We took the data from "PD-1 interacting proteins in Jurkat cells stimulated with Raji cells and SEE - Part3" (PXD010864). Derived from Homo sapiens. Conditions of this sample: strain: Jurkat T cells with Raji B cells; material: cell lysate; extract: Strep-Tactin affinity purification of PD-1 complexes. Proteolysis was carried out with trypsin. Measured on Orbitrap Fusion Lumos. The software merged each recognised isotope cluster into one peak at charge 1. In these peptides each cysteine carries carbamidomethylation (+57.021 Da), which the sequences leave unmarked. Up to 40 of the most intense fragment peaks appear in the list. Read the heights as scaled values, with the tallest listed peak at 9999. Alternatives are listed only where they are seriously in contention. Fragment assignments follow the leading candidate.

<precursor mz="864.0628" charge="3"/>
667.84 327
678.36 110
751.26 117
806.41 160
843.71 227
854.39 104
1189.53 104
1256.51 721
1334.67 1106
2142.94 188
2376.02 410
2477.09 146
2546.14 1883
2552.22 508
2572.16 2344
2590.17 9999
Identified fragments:
- 667.84: y12^2
- 678.36: y5
- 806.41: y6
- 1256.51: b11
- 1334.67: y12
- 2376.02: y21
- 2477.09: y22
- 2590.17: precursor
First choice: ITSENPDEGFKPSSGTVQELNFR with a calcium ion in place of two protons (+37.947 Da); the site is not settled
Confidence: 0.40
Observed mass: 2589.167 Da